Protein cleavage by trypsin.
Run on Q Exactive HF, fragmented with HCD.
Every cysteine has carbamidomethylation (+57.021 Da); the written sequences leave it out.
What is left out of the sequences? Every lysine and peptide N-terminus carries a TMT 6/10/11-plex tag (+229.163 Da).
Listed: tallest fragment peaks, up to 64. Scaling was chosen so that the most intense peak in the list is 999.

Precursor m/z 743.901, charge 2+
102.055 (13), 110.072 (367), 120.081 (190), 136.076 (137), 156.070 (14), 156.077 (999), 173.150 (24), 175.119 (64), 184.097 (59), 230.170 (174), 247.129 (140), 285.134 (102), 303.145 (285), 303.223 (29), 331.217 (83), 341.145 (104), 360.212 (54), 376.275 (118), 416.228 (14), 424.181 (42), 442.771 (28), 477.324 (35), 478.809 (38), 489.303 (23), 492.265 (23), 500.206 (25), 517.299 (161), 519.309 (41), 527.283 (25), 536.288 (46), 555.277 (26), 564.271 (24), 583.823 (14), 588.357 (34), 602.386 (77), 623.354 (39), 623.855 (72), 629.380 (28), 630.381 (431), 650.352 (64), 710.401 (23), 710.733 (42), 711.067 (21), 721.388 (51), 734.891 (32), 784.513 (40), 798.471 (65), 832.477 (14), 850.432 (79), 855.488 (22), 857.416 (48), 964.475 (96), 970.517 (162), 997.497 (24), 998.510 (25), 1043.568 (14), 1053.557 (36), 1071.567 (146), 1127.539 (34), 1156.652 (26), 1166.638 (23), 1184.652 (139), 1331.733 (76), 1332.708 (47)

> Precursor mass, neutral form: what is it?
Using (m/z − 1.00728) × 2, the mass is 1485.787 Da.

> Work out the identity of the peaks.
mz,ion
156.077,y1 +H
303.145,y2 +F
416.228,y3 +L
857.416,y8
331.217,b1 +T
517.299,b2 +W
630.381,b3 +L
798.471,b5 +PA
855.488,b6 +G
970.517,b7 +D
1071.567,b8 +T
1184.652,b9 +L
285.134,y2-H2O
1053.557,b8-H2O
1166.638,b9-H2O
303.223,a1
489.303,a2
602.386,a3
1043.568,a8
1156.652,a9
734.891,p-H2O^2
341.145,int(PAGD)
555.277,int(PAGDTL)
110.072,H immonium
120.081,F immonium
230.170,cleaved tag

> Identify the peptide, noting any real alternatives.
TWLPAGDTLFH
Reliability: almost certain, 99%

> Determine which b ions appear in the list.
b1, b2, b3, b5, b6, b7, b8 and b9.

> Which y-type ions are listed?
y1, y2, y3 and y8.